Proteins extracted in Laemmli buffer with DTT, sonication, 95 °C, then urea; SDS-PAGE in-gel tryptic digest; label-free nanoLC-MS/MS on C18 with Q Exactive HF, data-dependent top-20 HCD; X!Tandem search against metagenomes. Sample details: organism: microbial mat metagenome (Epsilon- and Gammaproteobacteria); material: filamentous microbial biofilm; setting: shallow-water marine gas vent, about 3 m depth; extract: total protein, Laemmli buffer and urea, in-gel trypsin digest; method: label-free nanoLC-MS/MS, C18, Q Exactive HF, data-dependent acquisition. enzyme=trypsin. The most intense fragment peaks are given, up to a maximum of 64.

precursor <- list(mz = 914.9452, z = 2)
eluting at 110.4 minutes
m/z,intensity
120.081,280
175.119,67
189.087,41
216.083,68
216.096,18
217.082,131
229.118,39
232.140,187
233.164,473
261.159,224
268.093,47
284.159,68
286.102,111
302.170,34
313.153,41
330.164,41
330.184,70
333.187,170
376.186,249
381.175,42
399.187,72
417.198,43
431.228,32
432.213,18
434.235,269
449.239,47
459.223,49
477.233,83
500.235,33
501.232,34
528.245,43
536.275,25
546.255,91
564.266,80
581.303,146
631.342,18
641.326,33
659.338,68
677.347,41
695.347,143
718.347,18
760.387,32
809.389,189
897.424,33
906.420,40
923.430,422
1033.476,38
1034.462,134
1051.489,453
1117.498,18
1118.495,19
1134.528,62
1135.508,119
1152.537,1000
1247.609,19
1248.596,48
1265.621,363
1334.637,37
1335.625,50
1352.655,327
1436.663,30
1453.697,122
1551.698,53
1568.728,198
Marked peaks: 175.119 [y1 +R] | 232.140 [y2 +G] | 333.187 [y3 +T] | 434.235 [y4 +T] | 581.303 [y5 +F] | 695.347 [y6 +N] | 809.389 [y7 +N] | 923.430 [y8 +N] | 1051.489 [y9 +Q] | 1152.537 [y10 +T] | 1265.621 [y11 +L] | 1352.655 [y12 +S] | 1453.697 [y13 +T] | 1568.728 [y14 +D] | 261.159 [b2 +FL] | 376.186 [b3 +D] | 477.233 [b4 +T] | 564.266 [b5 +S] | 677.347 [b6 +L] | 1033.476 [y9-18] | 1034.462 [y9-17] | 1135.508 [y10-17] | 1247.609 [y11-18] | 1334.637 [y12-18] | 1335.625 [y12-17] | 1436.663 [y13-17] | 718.347 [y13-18^2+] | 1551.698 [y14-17] | 459.223 [b4-18] | 546.255 [b5-18] | 659.338 [b6-18] | 760.387 [b7-18] | 233.164 [a2] | 449.239 [a4] | 189.087 [internal TS] | 217.082 [internal DT] | 229.118 [internal LD] | 284.159 [internal TSL-18] | 302.170 [internal TSL] | 330.164 [internal LDT] | 417.198 [internal LDTS] | 120.081 [Imm-F]
Plausible peptides: {"FLDTSLTQNNNFTTGR": "high, 99%"}
Calculated mass: 1827.8751 Da
Explained intensity: 88%
Bond coverage: 14 of 15
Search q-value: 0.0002
Neutral mass: 1827.876 Da